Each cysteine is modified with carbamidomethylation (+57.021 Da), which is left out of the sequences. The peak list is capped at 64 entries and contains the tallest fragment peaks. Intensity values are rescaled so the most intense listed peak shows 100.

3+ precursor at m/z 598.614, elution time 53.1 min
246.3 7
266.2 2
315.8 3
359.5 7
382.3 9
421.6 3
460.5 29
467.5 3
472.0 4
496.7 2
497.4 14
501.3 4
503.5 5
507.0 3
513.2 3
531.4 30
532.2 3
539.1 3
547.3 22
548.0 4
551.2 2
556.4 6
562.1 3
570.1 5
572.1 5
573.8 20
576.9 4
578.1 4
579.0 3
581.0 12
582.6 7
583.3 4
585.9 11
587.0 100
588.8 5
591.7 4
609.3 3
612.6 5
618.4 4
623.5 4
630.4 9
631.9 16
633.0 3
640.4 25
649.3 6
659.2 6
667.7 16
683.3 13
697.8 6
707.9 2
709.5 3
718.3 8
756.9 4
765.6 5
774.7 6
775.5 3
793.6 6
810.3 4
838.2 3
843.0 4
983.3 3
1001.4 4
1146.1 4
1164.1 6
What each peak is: 246.3 is y2 +AR, 460.5 is y4 +TI, 531.4 is y5 +A, 630.4 is y6 +V, 793.6 is y7 +Y, 556.4 is y10++ +CGT, 382.3 is b4, 497.4 is b5 +D, 683.3 is b6 +W, 1001.4 is b9 +CGT, 667.7 is b12++ +YVA, 718.3 is b13++ +T, 547.3 is y10-H2O++, 640.4 is y11-H2O++, 573.8 is b10-H2O++, 532.2 is y5 isotope
Leading candidate: LN(-nh3)GNDWCGTYVATIAR, probability 35%; LNGN(-nh3)DWCGTYVATIAR, probability 35%; another sequence or form, probability 30%
Neutral mass: 1792.820 Da

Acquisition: Organism of origin: Verticillium longisporum. The sample: strain: Vl43; material: culture supernatant (exoproteome); medium: simulated xylem medium; time: 4 days in test medium after 4 days pre-culture. For digestion, trypsin was used. These are CID spectra acquired on LTQ Orbitrap Velos. MS2 resolution: low (0.5 m/z tolerance).